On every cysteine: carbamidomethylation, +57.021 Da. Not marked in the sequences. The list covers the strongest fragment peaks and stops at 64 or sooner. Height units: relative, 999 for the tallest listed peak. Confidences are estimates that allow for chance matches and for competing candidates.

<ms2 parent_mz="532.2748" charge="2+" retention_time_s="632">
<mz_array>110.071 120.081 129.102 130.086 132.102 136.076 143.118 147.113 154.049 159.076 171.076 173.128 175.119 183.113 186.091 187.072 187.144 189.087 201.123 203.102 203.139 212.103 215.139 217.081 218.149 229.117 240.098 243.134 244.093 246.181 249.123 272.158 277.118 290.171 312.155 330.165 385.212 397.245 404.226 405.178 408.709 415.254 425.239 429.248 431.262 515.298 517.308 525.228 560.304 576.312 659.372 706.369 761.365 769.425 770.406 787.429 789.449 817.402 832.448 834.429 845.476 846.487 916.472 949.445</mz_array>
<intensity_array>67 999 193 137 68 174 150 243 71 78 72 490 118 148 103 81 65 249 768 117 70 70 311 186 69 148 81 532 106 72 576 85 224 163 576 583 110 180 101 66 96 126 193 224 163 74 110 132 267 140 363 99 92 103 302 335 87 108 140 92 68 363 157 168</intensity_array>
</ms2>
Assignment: FEQVENAVK
Estimated confidence: very high
Modifications: none; Molecular formula: C47H74N12O16; Mass error: +0.4 ppm; Explained intensity: 34%; Cleavages seen: 7 of 8; Measured neutral mass: 1062.535 Da; Peptide ends: one end was not made by the enzyme; Order not shown by the fragments: N6-A7
Peak annotations:
- imm. F, 120.081
- y1-H2O, 129.102
- y1-NH3, 130.086
- y1, 147.113
- y2, 246.181
- a2, 249.123
- b2, 277.118
- y7-H2O 2+, 385.212
- b3, 405.178
- y4, 431.262
- y5, 560.304
- y6, 659.372
- y7-H2O, 769.425
- y7-NH3, 770.406
- y7, 787.429
- y8, 916.472

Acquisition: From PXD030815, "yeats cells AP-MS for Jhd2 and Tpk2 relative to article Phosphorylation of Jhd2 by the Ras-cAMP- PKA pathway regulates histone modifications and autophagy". Species sampled: Saccharomyces cerevisiae. Enzyme: trypsin. For these measurements the instrument was Q Exactive HF and fragmentation was done by HCD.